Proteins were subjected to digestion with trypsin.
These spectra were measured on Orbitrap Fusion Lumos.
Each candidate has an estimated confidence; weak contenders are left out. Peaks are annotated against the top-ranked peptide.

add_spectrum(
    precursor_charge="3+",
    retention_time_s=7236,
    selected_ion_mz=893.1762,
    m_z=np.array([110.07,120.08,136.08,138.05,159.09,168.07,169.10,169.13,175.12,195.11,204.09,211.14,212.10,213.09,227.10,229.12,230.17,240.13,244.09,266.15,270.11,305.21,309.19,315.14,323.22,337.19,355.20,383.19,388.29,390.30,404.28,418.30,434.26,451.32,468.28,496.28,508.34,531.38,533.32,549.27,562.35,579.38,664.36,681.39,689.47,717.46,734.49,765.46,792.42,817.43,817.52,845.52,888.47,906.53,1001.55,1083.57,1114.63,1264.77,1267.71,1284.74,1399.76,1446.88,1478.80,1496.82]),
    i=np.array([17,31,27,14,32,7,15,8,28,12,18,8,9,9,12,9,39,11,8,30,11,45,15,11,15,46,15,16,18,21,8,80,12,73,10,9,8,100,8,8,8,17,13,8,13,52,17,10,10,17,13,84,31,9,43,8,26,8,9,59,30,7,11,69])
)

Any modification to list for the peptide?
Yes. To be listed: a TMTpro tag on the N-terminus and deamidation on N10.

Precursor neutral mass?
Neutral mass = 3 × (m/z − 1.00728) = 2676.507 Da.

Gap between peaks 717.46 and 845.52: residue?
A gap of 128.06 fits glutamine (Q), residue mass 128.06.

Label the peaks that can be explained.
531.38 = b(2), 845.52 = b(4), 418.30 = b(1), 1496.82 = y(13), 1284.74 = y(11), 717.46 = b(3), 337.19 = PPAA internal, 305.21 = whole tag, 1001.55 = y(8), 159.09 = imm W, 888.47 = y(7), 266.15 = PPA internal, 1399.76 = y(12), 175.12 = y(1), 136.08 = imm Y, 1114.63 = y(9), 390.30 = a(1), 817.43 = y(6), 110.07 = imm H, 383.19 = PN[Deamidated]GI internal, 169.10 = PA internal, 817.52 = a(4), 689.47 = a(3), 195.11 = PP internal, 240.13 = PAA internal, 270.11 = PN[Deamidated]G internal, 315.14 = WQ internal, 1478.80 = y(13)-H2O, 213.09 = PN[Deamidated] internal, 496.28 = PN[Deamidated]GII internal, 1267.71 = y(11)-NH3, 549.27 = PPAAPN[Deamidated] internal

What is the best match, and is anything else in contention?
[TMTpro]-LIWQPPAAPN[Deamidated]GIILAYQITHR
Probability correct: 0.99

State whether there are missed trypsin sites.
Missed cleavages: none.

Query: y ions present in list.
y1, y6, y7, y8, y9, y11, y12 and y13.

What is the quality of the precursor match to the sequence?
Theoretical m/z 893.1765; mass error -0.3 ppm.

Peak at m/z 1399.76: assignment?
The ion y(12) gives the peak at m/z 1399.76; it corresponds to the last 12 residues (NGIILAYQITHR), charge 1+.